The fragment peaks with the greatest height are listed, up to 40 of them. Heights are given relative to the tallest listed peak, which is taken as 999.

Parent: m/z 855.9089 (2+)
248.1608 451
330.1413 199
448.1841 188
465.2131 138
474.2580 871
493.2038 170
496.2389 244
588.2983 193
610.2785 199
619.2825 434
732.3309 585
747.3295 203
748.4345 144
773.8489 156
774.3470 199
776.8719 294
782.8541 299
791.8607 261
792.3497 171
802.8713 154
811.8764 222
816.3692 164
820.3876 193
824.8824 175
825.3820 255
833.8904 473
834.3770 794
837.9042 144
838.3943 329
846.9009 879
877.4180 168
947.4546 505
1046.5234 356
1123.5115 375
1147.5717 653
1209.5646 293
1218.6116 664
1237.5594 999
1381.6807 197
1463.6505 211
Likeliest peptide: unknown
Measured neutral mass: 1709.803 Da

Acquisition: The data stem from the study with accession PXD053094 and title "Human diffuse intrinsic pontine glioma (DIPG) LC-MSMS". The biological source of the sample is Homo sapiens. Whole-cell lysates of DIPG cells immunoprecipitated with anti-Flag affinity gel, eluates run on SDS-PAGE, Coomassie-stained bands excised, in-gel digested and analysed by LC-MS/MS on a Q Exactive HF; database search against human UniProt at 1% FDR. Conditions of this sample: material: anti-Flag immunoprecipitate from whole-cell lysate; extract: Flag affinity pull-down, SDS-PAGE gel bands. The protein sample was treated with trypsin for digestion. Instrument: Q Exactive HF (fragmentation by HCD).